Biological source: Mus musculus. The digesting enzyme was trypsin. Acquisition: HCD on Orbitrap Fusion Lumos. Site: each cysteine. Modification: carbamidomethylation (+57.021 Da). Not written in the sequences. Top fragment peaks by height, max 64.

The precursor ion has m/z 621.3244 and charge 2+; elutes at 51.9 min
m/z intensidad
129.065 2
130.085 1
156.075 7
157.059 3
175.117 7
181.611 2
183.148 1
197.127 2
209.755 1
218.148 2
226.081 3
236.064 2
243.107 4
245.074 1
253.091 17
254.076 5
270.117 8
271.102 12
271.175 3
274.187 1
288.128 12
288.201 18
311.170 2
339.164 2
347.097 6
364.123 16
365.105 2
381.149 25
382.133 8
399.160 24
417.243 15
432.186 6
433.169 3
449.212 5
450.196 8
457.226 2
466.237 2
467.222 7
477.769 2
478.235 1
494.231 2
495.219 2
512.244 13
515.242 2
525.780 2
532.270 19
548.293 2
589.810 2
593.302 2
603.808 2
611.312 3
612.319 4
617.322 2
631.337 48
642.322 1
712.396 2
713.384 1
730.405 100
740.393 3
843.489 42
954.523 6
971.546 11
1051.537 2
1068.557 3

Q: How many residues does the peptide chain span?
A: It has 10 residues.

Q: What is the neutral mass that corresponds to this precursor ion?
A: Neutral mass = 2 × (m/z − 1.00728) = 1240.634 Da.

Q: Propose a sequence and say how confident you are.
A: (+27.99)-QNQIVVDEIR
Estimated confidence: fairly high

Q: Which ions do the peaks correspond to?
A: y6 at 730.405, y5 at 631.337, y7 at 843.489, b3-18 at 381.149, b3 at 399.160, y4 at 532.270, y2 at 288.201, b2-18 at 253.091, y3 at 417.243, b4 at 512.244, b2 at 271.102, y8 at 971.546, b3-17 at 382.133, y1 at 175.117, y8-17 at 954.523, b2-17 at 254.076, p-18^2+ at 612.319, a2 at 243.107, b1 at 157.059, y9-17 at 1068.557, y2-17 at 271.175, b5 at 611.312, b5-18 at 593.302, a1 at 129.065, b4-17 at 495.219, y6-18 at 712.396, y8-17^2+ at 477.769, internal-VDEI at 457.226, y4-17 at 515.242, b4-18 at 494.231, internal-DE at 245.074, y6-17 at 713.384

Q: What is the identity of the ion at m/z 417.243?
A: Peak at m/z 417.243, assigned y3: the last 3 residues (EIR), charge 1+.

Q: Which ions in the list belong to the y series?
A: y1, y2, y3, y4, y5, y6, y7 and y8.

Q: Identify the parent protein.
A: Myeloperoxidase (Mpo, P11247), residues 534 to 543.